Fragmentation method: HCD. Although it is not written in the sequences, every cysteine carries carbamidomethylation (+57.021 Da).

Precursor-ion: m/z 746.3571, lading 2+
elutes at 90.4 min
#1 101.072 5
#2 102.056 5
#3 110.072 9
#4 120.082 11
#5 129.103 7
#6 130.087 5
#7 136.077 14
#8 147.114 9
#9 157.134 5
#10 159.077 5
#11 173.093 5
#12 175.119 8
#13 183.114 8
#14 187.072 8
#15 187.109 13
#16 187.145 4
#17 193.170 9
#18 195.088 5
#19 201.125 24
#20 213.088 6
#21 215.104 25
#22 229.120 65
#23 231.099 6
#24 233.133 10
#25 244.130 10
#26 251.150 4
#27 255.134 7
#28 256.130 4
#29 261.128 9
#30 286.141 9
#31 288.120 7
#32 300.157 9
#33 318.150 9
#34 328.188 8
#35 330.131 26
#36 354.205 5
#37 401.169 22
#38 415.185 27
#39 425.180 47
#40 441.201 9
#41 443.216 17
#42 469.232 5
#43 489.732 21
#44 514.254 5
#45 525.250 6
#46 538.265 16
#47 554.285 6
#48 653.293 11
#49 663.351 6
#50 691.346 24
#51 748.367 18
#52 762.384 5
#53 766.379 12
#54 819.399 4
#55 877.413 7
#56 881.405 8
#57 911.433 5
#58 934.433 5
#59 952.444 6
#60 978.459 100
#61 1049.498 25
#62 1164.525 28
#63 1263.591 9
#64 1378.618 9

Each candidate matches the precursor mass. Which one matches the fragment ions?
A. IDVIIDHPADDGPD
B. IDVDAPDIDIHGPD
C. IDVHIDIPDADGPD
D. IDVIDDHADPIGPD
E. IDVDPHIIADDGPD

B: IDVDAPDIDIHGPD. Count the b and y ions that match: 7 for A, 18 for B, 7 for C, 7 for D and 11 for E.

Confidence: almost certain
Fragment ions: 231.099 (y2); 288.120 (y3); 425.180 (y4); 538.265 (y5); 653.293 (y6); 766.379 (y7); 881.405 (y8); 978.459 (y9); 489.732 (y9^2); 1049.498 (y10); 525.250 (y10^2); 1164.525 (y11); 1263.591 (y12); 1378.618 (y13); 229.120 (b2); 328.188 (b3); 443.216 (b4); 514.254 (b5); 213.088 (y2-H2O); 748.367 (y7-H2O); 201.125 (a2); 159.077 (int DA-CO); 187.072 (int DA); 187.109 (int DV-CO); 195.088 (int HG); 215.104 (int DV); 251.150 (int IH); 286.141 (int VDA); 330.131 (int DVD); 401.169 (int DVDA); 441.201 (int PDID); 554.285 (int PDIDI); 691.346 (int PDIDIH); 110.072 (imm H)